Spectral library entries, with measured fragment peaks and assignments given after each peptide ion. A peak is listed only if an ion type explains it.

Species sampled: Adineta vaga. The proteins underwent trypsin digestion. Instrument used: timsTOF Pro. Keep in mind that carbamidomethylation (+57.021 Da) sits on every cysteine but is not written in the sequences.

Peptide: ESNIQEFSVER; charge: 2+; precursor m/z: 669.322
[313.116:19] = b3-H2O
[331.124:13] = b3
[426.197:23] = b4-H2O
[490.264:17] = y4
[637.332:40] = y5
[660.309:12] = prec-H2O²⁺
[766.376:76] = y6
[877.405:11] = y7-NH3
[894.432:100] = y7
[1121.553:13] = y9
Confidence in the match: 0.99

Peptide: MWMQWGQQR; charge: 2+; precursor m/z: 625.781
[290.132:53] = a2
[318.126:20] = b2
[446.186:6] = int WMQ
[449.171:11] = b3
[467.227:6] = y7²⁺
[471.230:5] = y4-NH3
[488.257:71] = y4
[560.258:54] = y8²⁺
[674.336:85] = y5
[785.368:17] = y6-NH3
[802.398:76] = y6
[933.437:100] = y7
[1119.512:12] = y8
Confidence in the match: 0.99

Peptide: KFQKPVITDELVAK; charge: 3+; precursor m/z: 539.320
[218.151:8] = y2
[306.677:13] = b5-NH3²⁺
[358.162:18] = int DEL
[404.228:23] = b3
[430.303:16] = y4
[459.210:22] = int ITDE
[515.297:11] = b4-NH3
[529.311:9] = b9²⁺
[532.322:48] = b4
[559.347:20] = y5
[593.828:29] = b10²⁺
[650.372:17] = b11²⁺
[674.374:46] = y6
[728.448:26] = b6
[744.418:10] = y13²⁺
[757.411:17] = y7-H2O
[775.422:100] = y7
[888.502:16] = y8
[987.568:12] = y9
Confidence in the match: 0.99

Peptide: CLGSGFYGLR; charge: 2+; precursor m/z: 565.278
[246.127:25] = a2
[274.120:4] = b2
[303.144:4] = a3
[331.143:10] = b3
[491.260:4] = y4-NH3
[556.277:11] = prec-H2O²⁺
[655.356:4] = y5
[712.378:16] = y6
[799.411:27] = y7
[838.422:5] = y8-H2O
[856.431:100] = y8
[969.514:7] = y9
Confidence in the match: 0.99

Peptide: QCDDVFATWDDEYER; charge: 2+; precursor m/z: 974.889
[272.069:5] = b2-NH3
[289.097:11] = b2
[304.162:6] = y2
[404.126:9] = b3
[467.227:8] = y3
[501.139:13] = b4-H2O
[502.123:90] = b4-NH3
[519.153:27] = b4
[590.225:7] = a5
[596.269:29] = y4
[600.210:16] = b5-H2O
[601.196:86] = b5-NH3
[618.219:53] = b5
[711.291:19] = y5
[747.275:7] = b6-H2O
[748.265:35] = b6-NH3
[765.289:36] = b6
[819.303:31] = b7-NH3
[826.324:48] = y6
[836.321:31] = b7
[902.342:5] = y14-NH3²⁺
[909.374:6] = a8
[919.363:6] = b8-H2O
[920.349:16] = b8-NH3
[937.374:11] = b8
[965.881:74] = prec-H2O²⁺
[966.383:100] = prec-NH3²⁺
[1012.405:41] = y7
[1106.435:6] = b9-NH3
[1113.452:55] = y8
[1123.442:5] = b9
[1184.488:59] = y9
[1331.550:52] = y10
Confidence in the match: 0.99

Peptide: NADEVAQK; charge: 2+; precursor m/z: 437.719
[245.076:9] = int DE
[257.160:6] = y2-H2O
[258.145:29] = y2-NH3
[275.171:15] = y2
[299.170:5] = int VAQ
[301.117:6] = b3
[326.136:4] = int DEV-H2O
[329.185:11] = y3-NH3
[344.145:10] = int DEV
[346.208:34] = y3
[413.136:6] = b4-NH3
[415.184:17] = int ADEV
[428.249:4] = y4-NH3
[428.711:3] = prec-H2O²⁺
[430.159:10] = b4
[445.278:31] = y4
[556.306:12] = y5-H2O
[557.292:4] = y5-NH3
[574.321:36] = y5
[671.335:11] = y6-H2O
[672.323:14] = y6-NH3
[689.348:100] = y6
[742.372:4] = y7-H2O
[743.354:4] = y7-NH3
[760.388:50] = y7
Confidence in the match: 0.99